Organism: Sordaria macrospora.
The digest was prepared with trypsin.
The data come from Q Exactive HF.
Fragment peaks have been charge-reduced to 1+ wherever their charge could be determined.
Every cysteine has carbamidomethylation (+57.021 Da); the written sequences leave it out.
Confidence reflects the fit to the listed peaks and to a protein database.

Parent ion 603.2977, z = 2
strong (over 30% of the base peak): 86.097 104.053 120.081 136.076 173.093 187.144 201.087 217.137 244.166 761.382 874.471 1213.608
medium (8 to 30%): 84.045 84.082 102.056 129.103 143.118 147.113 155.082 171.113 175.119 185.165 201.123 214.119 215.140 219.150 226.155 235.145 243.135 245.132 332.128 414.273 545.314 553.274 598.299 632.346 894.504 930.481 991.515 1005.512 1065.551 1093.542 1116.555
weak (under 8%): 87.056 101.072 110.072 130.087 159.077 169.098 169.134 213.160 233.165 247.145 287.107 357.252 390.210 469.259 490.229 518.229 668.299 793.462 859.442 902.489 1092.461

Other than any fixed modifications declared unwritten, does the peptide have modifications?
Nope.

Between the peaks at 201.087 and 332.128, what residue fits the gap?
The gap equals 131.041 and corresponds to methionine (M), which has a residue mass of 131.040.

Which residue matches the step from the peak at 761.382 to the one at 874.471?
Observed difference: 113.089. Matching residue: leucine or isoleucine (L/I). Residue mass: 113.084.

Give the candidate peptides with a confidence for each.
AEMLESMGLPK (99%)

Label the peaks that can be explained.
84.045 Imm-E-H2O, 84.082 Imm-K-NH3, 86.097 Imm-L/I, 102.056 Imm-E, 104.053 Imm-M, 129.103 y1-H2O, 130.087 y1-NH3, 143.118 GL-CO internal, 147.113 y1, 171.113 GL internal, 173.093 a2, 201.087 b2, 215.140 LE-CO internal, 217.137 ML-CO internal, 226.155 y2-H2O, 243.135 LE internal, 244.166 y2, 245.132 ML internal, 332.128 b3, 357.252 y3, 414.273 y4, 545.314 y5, 632.346 y6, 761.382 y7, 874.471 y8, 1005.512 y9